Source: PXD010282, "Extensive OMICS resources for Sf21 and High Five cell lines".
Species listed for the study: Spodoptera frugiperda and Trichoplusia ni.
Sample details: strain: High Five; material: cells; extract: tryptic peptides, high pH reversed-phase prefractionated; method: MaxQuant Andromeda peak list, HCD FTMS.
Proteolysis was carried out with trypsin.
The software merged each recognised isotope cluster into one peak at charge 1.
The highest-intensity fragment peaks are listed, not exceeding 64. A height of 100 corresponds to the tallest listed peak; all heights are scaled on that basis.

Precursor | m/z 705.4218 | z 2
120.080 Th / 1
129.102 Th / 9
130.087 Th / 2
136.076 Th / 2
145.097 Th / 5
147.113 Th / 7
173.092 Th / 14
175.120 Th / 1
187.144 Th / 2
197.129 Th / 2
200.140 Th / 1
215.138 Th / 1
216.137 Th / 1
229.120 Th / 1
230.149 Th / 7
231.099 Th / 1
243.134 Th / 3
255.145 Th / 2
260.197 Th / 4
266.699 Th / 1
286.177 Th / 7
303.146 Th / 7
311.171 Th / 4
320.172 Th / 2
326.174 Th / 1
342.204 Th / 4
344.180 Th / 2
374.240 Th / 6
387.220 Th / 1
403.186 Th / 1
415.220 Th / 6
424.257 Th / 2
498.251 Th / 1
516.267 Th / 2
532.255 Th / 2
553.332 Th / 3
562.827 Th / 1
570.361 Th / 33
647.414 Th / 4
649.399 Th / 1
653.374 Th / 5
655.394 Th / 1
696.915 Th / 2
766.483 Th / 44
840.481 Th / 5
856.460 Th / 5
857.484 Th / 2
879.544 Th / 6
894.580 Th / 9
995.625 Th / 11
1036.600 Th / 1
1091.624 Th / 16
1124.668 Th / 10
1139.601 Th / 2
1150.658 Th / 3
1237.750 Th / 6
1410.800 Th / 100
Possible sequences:
* TALETKPVPVNLK, secure
Modifications: none
Precursor error: +0.1 ppm
Matched intensity: 55%
Bond coverage: 9 of 12
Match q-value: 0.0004
Precursor neutral mass: 1408.829 Da
Explained peaks: 129.102 = y1-H2O, 130.087 = y1-NH3, 145.097 = a2, 147.113 = y1, 173.092 = b2, 197.129 = internal PV, 215.138 = internal LE-CO, 230.149 = internal TK, 231.099 = internal ET, 243.134 = internal LE, 260.197 = y2, 286.177 = b3, 311.171 = internal PVN, 326.174 = internal LET-H2O, 344.180 = internal LET, 374.240 = y3, 415.220 = b4, 424.257 = internal PVNL, 498.251 = b5-H2O, 516.267 = b5, 553.332 = y5-NH3, 570.361 = y5, 696.915 = parent-NH3^2+, 766.483 = y7, 840.481 = b8, 894.580 = y8, 995.625 = y9, 1036.600 = b10, 1124.668 = y10, 1150.658 = b11, 1237.750 = y11